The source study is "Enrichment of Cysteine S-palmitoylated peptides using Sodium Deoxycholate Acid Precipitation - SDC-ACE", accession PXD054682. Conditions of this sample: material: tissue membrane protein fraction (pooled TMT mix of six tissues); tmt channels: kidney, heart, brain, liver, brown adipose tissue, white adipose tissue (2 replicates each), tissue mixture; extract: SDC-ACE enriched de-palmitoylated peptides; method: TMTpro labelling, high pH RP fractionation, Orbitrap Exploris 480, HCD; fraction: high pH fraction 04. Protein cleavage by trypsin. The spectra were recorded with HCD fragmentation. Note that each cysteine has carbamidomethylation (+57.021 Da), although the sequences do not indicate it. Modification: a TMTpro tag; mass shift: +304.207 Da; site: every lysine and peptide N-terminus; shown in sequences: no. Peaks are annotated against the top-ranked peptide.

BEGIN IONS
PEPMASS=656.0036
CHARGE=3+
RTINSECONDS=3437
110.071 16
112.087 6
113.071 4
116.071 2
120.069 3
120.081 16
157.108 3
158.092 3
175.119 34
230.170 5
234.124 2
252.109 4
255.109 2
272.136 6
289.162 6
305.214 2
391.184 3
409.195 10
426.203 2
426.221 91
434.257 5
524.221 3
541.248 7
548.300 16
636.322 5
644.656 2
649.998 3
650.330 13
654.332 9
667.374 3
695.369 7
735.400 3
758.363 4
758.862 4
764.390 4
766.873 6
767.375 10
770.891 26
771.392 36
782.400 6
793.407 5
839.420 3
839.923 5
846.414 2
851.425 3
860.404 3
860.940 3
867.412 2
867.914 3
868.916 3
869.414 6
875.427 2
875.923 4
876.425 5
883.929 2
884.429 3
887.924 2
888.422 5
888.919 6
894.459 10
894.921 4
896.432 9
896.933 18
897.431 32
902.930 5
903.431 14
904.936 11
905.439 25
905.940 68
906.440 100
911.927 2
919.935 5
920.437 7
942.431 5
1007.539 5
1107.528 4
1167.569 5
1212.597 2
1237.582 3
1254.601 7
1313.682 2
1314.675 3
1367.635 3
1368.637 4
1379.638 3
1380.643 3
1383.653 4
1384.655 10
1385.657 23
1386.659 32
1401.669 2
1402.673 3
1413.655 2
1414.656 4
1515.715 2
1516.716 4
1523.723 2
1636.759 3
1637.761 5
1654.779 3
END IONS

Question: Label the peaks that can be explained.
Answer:
175.119,y1 +R
289.162,y2 +N
426.221,y3 +H
541.248,y4 +D
654.332,y5 +L
636.322,y10++
766.873,y12++ +NF
434.257,b1 +E
548.300,b2 +N
695.369,b3 +F
782.400,b4 +S
942.431,b5 +C
770.891,b10++
839.420,b11++ +H
157.108,y1-H2O
158.092,y1-NH3
272.136,y2-NH3
409.195,y3-NH3
524.221,y4-NH3
793.407,y6-NH3
894.459,y7-NH3
1007.539,y8-NH3
1167.569,y9-NH3
1254.601,y10-NH3
1401.669,y11-NH3
1515.715,y12-NH3
758.363,y12-NH3++
764.390,b4-H2O
887.924,b12-NH3++
667.374,a3
649.998,parent-H2O+++
650.330,parent-NH3+++
110.071,imm H
112.087,imm R-NH3
120.081,imm F
305.214,intact tag
758.862,y12-NH3++ 13C
767.375,y12++ 13C
771.392,b10++ 13C
839.923,b11++ 13C
1402.673,y11-NH3 13C
1516.716,y12-NH3 13C

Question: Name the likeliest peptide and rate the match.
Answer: ENFSCLTRLDHNR [99%]